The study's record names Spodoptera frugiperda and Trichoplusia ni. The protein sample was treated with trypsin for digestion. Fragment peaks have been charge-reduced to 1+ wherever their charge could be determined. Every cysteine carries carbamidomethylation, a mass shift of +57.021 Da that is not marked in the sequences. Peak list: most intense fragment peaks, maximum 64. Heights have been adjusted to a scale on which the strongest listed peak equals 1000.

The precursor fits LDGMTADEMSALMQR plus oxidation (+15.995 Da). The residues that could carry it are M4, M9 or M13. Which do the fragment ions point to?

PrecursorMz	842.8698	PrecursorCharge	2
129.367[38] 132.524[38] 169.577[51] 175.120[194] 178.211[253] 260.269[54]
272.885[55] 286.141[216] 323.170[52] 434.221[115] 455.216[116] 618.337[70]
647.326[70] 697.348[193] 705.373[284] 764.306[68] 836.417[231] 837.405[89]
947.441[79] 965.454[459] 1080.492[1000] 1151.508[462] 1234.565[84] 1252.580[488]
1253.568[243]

M4 carries the modification: LDGM(ox)TADEMSALMQR. The signal assigned to y9 at 1080.492, y10 at 1151.508 and y11 at 1252.580 is compatible with M4 and not with M9. Putting the modification on M4 matches y9 at 1080.492, y10 at 1151.508 and y11 at 1252.580; putting it on M13 does not.

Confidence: 0.99
Annotation:
175.120  y1
286.141  b3
434.221  y3
618.337  y5
705.373  y6
836.417  y7
947.441  y8-H2O
965.454  y8
1080.492  y9
1151.508  y10
1234.565  y11-H2O
1252.580  y11